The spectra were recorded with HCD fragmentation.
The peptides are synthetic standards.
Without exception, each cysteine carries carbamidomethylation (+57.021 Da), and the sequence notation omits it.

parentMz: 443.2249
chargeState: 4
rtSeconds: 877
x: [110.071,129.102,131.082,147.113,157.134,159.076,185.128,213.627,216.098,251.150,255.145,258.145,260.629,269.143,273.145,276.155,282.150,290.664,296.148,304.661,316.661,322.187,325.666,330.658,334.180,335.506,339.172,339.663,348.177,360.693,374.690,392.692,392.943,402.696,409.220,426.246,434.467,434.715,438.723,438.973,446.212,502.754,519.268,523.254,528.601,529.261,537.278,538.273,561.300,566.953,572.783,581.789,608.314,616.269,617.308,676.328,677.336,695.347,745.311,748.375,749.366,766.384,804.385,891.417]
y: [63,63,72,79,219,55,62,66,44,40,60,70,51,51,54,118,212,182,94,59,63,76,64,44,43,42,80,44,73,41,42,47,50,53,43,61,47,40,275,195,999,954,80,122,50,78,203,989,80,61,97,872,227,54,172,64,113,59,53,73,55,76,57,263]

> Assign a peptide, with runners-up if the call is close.
ALHSQASAISQDREEK
Certainty: 99%

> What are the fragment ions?
imm(H) 110.071
y(1)-H2O+ 129.102
int. AS-CO 131.082
y(1)+ 147.113
a(2)+ 157.134
int. AS 159.076
b(2)+ 185.128
int. SQ 216.098
int. LH 251.150
y(2)-H2O+ 258.145
b(5)-NH3++ 260.629
b(5)++ 269.143
y(2)+ 276.155
b(6)-NH3++ 296.148
b(6)++ 304.661
b(3)+ 322.187
y(8)+++ 335.506
b(7)-H2O++ 339.172
b(7)-NH3++ 339.663
b(7)++ 348.177
b(8)-H2O++ 374.690
y(6)++ 402.696
b(4)+ 409.220
parent-H2O++++ 438.723
parent-NH3++++ 438.973
y(7)++ 446.212
y(8)++ 502.754
b(5)-H2O+ 519.268
y(14)+++ 529.261
b(5)+ 537.278
y(9)++ 538.273
y(4)+ 561.300
y(15)+++ 566.953
y(10)-H2O++ 572.783
y(10)++ 581.789
b(6)+ 608.314
y(11)++ 617.308
y(5)+ 676.328
b(7)-H2O+ 677.336
b(7)+ 695.347
b(8)-H2O+ 748.375
b(8)+ 766.384
y(6)+ 804.385
y(7)+ 891.417

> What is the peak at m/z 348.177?
mz=348.177; ion=b(7)++; description=the first 7 residues (ALHSQAS), charge 2+

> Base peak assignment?
The peak at m/z 446.212 comes from y(7)++, that is, the last 7 residues (SQDREEK), charge 2+.

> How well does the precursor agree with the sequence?
The calculated m/z comes out at 443.2249, for an error of +0.1 ppm.

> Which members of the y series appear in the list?
y1, y2, y4, y5, y6, y7, y8, y9, y10, y11, y14 and y15.